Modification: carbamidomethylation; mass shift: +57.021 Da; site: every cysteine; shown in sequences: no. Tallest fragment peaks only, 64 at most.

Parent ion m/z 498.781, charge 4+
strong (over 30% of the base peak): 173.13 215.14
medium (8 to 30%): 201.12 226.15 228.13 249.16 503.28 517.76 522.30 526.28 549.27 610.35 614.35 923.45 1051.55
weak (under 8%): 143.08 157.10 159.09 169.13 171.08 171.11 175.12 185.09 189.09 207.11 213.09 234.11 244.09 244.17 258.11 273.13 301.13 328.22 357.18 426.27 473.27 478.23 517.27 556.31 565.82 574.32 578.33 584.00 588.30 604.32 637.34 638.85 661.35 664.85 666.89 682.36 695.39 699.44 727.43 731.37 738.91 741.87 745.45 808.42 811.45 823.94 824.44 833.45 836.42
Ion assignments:
- y2 +PV, 215.14
- y3 +L, 328.22
- b5, 503.28
- b6 +A, 574.32
- b7 +S, 661.35
- b8 +F, 808.42
- b10 +KD, 1051.55
- b10++, 526.28
- b12++ +PK, 638.85
- b13++ +I, 695.39
- b14++ +S, 738.91
- b3-H2O++, 143.08
- b6-H2O, 556.31
- b10-H2O++, 517.27
- b10-NH3++, 517.76
- b16-H2O++, 823.94
- int ST-H2O, 171.08
- int SI-CO, 173.13
- int DP-CO, 185.09
- int ST, 189.09
- int SI, 201.12
- int DP, 213.09
- int PK, 226.15
- int PKIS, 426.27
- int SFKD, 478.23
- int PKISTS, 614.35
Call: KSSSIASFKDPKISTSLPV, probability 0.99
Monoisotopic mass: 1991.0939 Da
Bond coverage: 10 of 18
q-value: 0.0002
Taxon: Mus musculus
Measured neutral mass: 1991.095 Da

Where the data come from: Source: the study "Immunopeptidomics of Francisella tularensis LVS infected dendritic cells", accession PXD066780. The peptides under study were measured in the absence of a protease digestion step. Spectrometer: Q Exactive.